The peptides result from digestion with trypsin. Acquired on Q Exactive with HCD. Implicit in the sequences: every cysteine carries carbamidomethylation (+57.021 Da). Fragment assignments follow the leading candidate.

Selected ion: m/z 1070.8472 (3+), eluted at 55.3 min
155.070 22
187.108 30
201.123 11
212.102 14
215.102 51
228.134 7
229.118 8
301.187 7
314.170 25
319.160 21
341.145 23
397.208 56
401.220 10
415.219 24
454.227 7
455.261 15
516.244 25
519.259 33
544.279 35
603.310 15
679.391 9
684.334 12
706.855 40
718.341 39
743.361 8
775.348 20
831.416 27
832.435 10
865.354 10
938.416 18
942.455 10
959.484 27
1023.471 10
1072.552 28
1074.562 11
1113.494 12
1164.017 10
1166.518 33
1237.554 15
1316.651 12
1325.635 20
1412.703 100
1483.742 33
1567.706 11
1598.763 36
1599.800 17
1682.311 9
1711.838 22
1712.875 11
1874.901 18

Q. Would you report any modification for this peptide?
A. No.

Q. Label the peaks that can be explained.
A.
187.11  a2
201.12  int. VT
212.10  int. PN
215.10  b2
228.13  int. GLG
229.12  int. LD
314.17  b3
319.16  y3
341.15  int. PNE
397.21  b4-H2O
401.22  int. PGFV
415.22  b4
454.23  int. PNEL
516.24  int. PGFVD
544.28  b5-H2O
603.31  y6
706.86  y13 2+
718.34  y7
831.42  y8
942.46  y9-NH3
959.48  y9
1072.55  y10
1237.55  b11
1412.70  y13
1483.74  y14
1598.76  y15
1711.84  y16
1874.90  y17

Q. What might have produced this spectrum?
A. DVVTFPGFVDCVYLDAPNELQLDNGLGDK
Probability correct: 99%

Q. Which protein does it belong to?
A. glucose-6-phosphate 1-epimerase (LOC104240610, A0A1U7Y3F0, Nicotiana sylvestris), residues 219 to 247; it is shared, with other genes numbering 2.

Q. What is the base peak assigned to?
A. At m/z 1412.703: y13, corresponding to the last 13 residues (PNELQLDNGLGDK), charge 1+.

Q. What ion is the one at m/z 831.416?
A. The m/z 831.416 peak is y8, meaning the last 8 residues (LDNGLGDK), charge 1+.

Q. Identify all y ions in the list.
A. y3, y6, y7, y8, y9, y10, y13, y14, y15, y16 and y17.